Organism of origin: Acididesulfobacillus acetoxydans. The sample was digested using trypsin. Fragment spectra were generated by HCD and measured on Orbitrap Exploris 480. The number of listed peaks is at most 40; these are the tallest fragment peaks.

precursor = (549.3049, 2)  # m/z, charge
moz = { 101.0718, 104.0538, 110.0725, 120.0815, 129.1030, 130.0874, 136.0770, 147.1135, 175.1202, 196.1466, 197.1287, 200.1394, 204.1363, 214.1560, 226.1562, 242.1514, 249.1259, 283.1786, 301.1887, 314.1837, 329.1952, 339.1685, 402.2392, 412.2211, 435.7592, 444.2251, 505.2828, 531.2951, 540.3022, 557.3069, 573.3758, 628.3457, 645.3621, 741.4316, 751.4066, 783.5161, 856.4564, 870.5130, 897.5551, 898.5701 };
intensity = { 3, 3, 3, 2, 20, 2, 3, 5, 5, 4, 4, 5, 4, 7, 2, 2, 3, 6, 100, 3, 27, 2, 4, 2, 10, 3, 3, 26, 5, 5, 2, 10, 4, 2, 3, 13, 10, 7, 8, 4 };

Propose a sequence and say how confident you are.
QIDLAIDPGR (firm)

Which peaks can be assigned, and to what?
175.1202 y1, 329.1952 y3, 444.2251 y4, 557.3069 y5, 628.3457 y6, 741.4316 y7, 856.4564 y8, 242.1514 b2, 339.1685 b3-H2O, 751.4066 b7-H2O, 101.0718 a1, 214.1560 a2, 540.3022 prec-H2O 2+

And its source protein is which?
Phosphomethylpyrimidine synthase (DEACI_0774, A0A8S0WLQ3), residues 384 to 393.

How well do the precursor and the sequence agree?
The calculated value is m/z 549.3011, and the resulting error is +6.9 ppm.

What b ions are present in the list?
b2.

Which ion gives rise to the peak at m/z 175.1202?
m/z 175.1202 is due to y1, that is, the last residue (R), charge 1+.